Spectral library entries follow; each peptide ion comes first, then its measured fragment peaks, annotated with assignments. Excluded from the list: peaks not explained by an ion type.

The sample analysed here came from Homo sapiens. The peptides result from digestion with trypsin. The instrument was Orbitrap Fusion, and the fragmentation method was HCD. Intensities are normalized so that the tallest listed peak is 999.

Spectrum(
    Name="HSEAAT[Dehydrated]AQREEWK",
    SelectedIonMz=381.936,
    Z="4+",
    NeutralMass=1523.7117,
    peaks=[
    (110.0710, 999, "imm. H"),
    (129.1019, 593, "y1-H2O"),
    (130.0859, 277, "y1-NH3"),
    (147.1124, 303, "y1"),
    (155.0812, 82, "AT[Dehydrated] internal"),
    (159.0912, 467, "imm. W"),
    (189.0863, 69, "SE-CO internal"),
    (207.0869, 54, "b2-H2O"),
    (217.0817, 44, "SE internal"),
    (225.0975, 330, "b2"),
    (333.1923, 193, "y2"),
    (336.1291, 155, "b3-H2O"),
    (354.1398, 340, "b3"),
    (377.4306, 82, "parent-H2O++++"),
    (377.6813, 46, "parent-NH3++++"),
    (389.6784, 43, "b8++"),
    (397.1821, 48, "a4"),
    (407.1671, 87, "b4-H2O"),
    (425.1772, 211, "b4"),
    (429.7112, 42, "y6-NH3++"),
    (438.2228, 69, "y6++"),
    (473.7398, 148, "y7++"),
    (496.2130, 59, "b5"),
    (515.2557, 163, "y8++"),
    (543.2518, 92, "QREE internal"),
    (550.7769, 237, "y9++"),
    (586.2944, 136, "y10++"),
    (587.7638, 53, "b11-H2O++"),
    (596.7700, 156, "b11++"),
    (641.8097, 61, "y11-H2O++"),
    (946.4733, 62, "y7")
]
)
Reliability: 0.90

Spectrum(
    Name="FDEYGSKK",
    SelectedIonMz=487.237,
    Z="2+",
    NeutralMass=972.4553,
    peaks=[
    (120.0806, 999, "imm. F"),
    (129.1020, 326, "y1-H2O"),
    (130.0860, 92, "y1-NH3"),
    (136.0754, 224, "imm. Y"),
    (147.1125, 202, "y1"),
    (235.1071, 262, "a2"),
    (263.1020, 387, "b2"),
    (275.2072, 67, "y2"),
    (347.1808, 90, "y6-H2O++"),
    (392.1443, 103, "b3"),
    (413.6983, 63, "y7++"),
    (419.2599, 226, "y4"),
    (478.2293, 45, "parent-H2O++"),
    (582.3222, 335, "y5"),
    (693.3533, 139, "y6-H2O"),
    (711.3636, 699, "y6"),
    (808.3754, 48, "y7-H2O"),
    (826.3891, 744, "y7")
]
)
Reliability: 0.99

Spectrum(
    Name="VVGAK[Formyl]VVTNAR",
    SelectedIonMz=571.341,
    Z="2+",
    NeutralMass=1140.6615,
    peaks=[
    (171.1491, 402, "a2"),
    (175.1188, 86, "y1"),
    (199.1440, 158, "b2"),
    (228.1341, 53, "VGA internal"),
    (256.1652, 117, "b3"),
    (285.1557, 148, "GAK[Formyl] internal"),
    (327.2037, 49, "b4"),
    (360.1992, 40, "y3"),
    (384.2239, 132, "VGAK[Formyl] internal"),
    (408.2398, 30, "y7++"),
    (461.2461, 139, "y4"),
    (472.2698, 37, "y9++"),
    (483.2921, 93, "b5"),
    (521.8035, 68, "y10++"),
    (560.3149, 319, "y5"),
    (659.3827, 295, "y6"),
    (815.4715, 251, "y7"),
    (886.5115, 63, "y8"),
    (926.5080, 27, "y9-NH3"),
    (943.5303, 999, "y9"),
    (1042.5900, 26, "y10")
]
)
Reliability: 0.90

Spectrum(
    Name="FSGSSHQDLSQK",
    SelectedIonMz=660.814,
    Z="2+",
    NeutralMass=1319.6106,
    peaks=[
    (110.0708, 131, "imm. H"),
    (120.0802, 332, "imm. F"),
    (129.1017, 495, "y1-H2O"),
    (147.1120, 361, "y1"),
    (207.1125, 281, "a2"),
    (235.1075, 211, "b2"),
    (257.1590, 124, "y2-H2O"),
    (275.1703, 186, "y2"),
    (362.2013, 335, "y3"),
    (475.2870, 311, "y4"),
    (535.2524, 206, "y10-NH3++"),
    (543.7603, 712, "y10++"),
    (578.7667, 138, "y11-NH3++"),
    (587.2761, 743, "y11++"),
    (590.3105, 233, "y5"),
    (603.2514, 247, "b6"),
    (651.8059, 296, "parent-H2O++"),
    (652.3005, 999, "parent-NH3++"),
    (718.3718, 275, "y6"),
    (846.3327, 423, "b8"),
    (855.4297, 214, "y7"),
    (942.4583, 247, "y8"),
    (959.4117, 254, "b9"),
    (1028.4351, 184, "b10-H2O"),
    (1046.4490, 156, "b10"),
    (1086.5142, 510, "y10"),
    (1174.5106, 217, "b11")
]
)
Reliability: 0.99

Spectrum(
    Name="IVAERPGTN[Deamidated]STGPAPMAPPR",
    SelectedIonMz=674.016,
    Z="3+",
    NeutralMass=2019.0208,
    peaks=[
    (141.1019, 13, "PA-CO internal"),
    (143.1178, 14, "VA-CO internal"),
    (155.0810, 27, "PG internal"),
    (169.0968, 22, "PA internal"),
    (171.1124, 15, "VA internal"),
    (175.1186, 25, "y1"),
    (185.1644, 360, "a2"),
    (201.1055, 22, "PM-CO internal"),
    (213.1594, 188, "b2"),
    (226.1180, 39, "GPA internal"),
    (229.1005, 19, "PM internal"),
    (272.1715, 21, "y2"),
    (284.1959, 13, "b3"),
    (327.1649, 17, "TGPA internal"),
    (334.6804, 273, "y6++"),
    (352.1973, 28, "y3-NH3"),
    (357.1868, 19, "AER internal"),
    (369.2240, 94, "y3"),
    (370.1979, 12, "y7++"),
    (418.7259, 43, "y8++"),
    (440.2606, 98, "y4"),
    (447.2365, 17, "y9++"),
    (569.3395, 70, "b5"),
    (571.3010, 79, "y5"),
    (583.7917, 14, "b12-H2O++"),
    (592.7977, 39, "b12++"),
    (641.3217, 24, "b13++"),
    (668.3530, 632, "y6"),
    (676.8397, 26, "b14++"),
    (717.3483, 13, "y15-H2O++"),
    (725.3669, 14, "b15++"),
    (726.3482, 41, "y15++"),
    (739.3905, 85, "y7"),
    (804.3959, 35, "y16++"),
    (824.4604, 26, "b8"),
    (836.4419, 147, "y8"),
    (868.9193, 67, "y17++"),
    (893.4641, 88, "y9"),
    (895.4382, 27, "y18-H2O++"),
    (904.4384, 999, "y18++"),
    (939.4856, 56, "b9"),
    (953.9718, 212, "y19++"),
    (994.5077, 34, "y10"),
    (1026.5183, 65, "b10"),
    (1081.5426, 109, "y11"),
    (1127.5656, 78, "b11"),
    (1166.5712, 18, "b12-H2O"),
    (1184.5856, 172, "b12"),
    (1324.6737, 26, "a14"),
    (1352.6741, 107, "b14")
]
)
Reliability: 0.99